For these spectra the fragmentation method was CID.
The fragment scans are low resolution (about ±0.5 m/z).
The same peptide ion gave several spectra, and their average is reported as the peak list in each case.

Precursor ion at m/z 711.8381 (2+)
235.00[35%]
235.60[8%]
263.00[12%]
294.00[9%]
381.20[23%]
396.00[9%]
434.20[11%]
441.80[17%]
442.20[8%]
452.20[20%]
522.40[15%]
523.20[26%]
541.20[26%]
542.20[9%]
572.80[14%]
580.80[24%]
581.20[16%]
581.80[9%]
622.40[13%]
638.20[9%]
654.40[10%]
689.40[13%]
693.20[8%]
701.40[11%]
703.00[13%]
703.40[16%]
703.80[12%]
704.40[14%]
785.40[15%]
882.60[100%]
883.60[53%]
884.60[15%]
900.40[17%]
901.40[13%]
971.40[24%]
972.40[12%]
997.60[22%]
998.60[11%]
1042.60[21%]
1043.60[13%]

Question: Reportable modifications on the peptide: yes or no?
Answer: The answer is no.

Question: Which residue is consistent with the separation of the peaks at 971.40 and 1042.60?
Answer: Difference 71.20, in line with alanine (A) (residue mass 71.04).

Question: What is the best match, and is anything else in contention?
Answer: DFYDPYVAAPHK
Chance of being right: 99%
Alternative assignments: none

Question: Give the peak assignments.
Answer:
381.20  y3
452.20  y4
622.40  y6
785.40  y7
882.60  y8
441.80  y8 2+
997.60  y9
580.80  y10 2+
654.40  y11 2+
263.00  b2
541.20  b4
638.20  b5
900.40  b7
971.40  b8
1042.60  b9
434.20  y4-H2O
523.20  b4-H2O
235.00  a2
703.00  p-H2O 2+
542.20  b4 13C
883.60  y8 13C
972.40  b8 13C
998.60  y9 13C
1043.60  b9 13C

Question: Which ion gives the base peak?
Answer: At m/z 882.60: y8, corresponding to the last 8 residues (PYVAAPHK), charge 1+.